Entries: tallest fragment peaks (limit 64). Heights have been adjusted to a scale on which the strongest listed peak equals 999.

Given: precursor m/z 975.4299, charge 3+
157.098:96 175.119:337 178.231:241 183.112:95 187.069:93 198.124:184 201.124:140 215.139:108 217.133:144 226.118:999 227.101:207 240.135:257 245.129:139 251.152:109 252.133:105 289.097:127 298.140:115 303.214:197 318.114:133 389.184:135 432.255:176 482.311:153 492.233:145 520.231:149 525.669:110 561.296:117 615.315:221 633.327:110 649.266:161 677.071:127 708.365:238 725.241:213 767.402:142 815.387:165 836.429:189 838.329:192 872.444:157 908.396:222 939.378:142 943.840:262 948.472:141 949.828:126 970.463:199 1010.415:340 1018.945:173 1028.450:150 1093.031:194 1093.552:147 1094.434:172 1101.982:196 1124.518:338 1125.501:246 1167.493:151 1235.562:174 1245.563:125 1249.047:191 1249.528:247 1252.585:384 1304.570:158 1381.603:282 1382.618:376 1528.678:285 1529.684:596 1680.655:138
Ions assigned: y1+ (175.119) | y2+ (303.214) | y3+ (432.255) | y4+ (561.296) | y5+ (708.365) | y6+ (836.429) | y8+ (1124.518) | y9+ (1252.585) | y10+ (1381.603) | y11+ (1528.678) | y17++ (1101.982) | y18++ (1167.493) | y19++ (1249.047) | b8+ (908.396) | y9-NH3+ (1235.562) | y16-H2O++ (1028.450) | int. MEG (318.114) | int. PQY (389.184) | int. PQYME (649.266) | y10+ iso1 (1382.618)
Top hit: TTPQYMEGMEQ[Deamidated]VFEQC[Carbamidomethyl]QQFEEKR
Probability correct: 0.65
Other candidates: TTPQYMEGMEQVFEQC[Carbamidomethyl]QQFEEKR as its M+1 isotope (0.15)

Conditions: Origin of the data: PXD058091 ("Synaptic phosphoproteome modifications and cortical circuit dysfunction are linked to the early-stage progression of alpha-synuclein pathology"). Taxonomy: Mus musculus. Mice were injected in the cortex or striatum with mouse alpha-synuclein preformed fibrils (PFFs) or monomeric alpha-synuclein as control to model early synucleinopathy. Phosphoproteomics of sensorimotor cortex homogenates 3 months post-injection compares PFF- versus monomer-injected animals for each injection site. Recorded for this sample: strain: C57; material: sensorimotor cortex homogenate; treatment: alpha-synuclein preformed fibrils; time: 3 months post-injection; extract: phosphopeptide enrichment (PolyMAC). Protein digestion was performed with trypsin. Tandem mass spectra were obtained on Orbitrap Fusion Lumos by means of HCD fragmentation.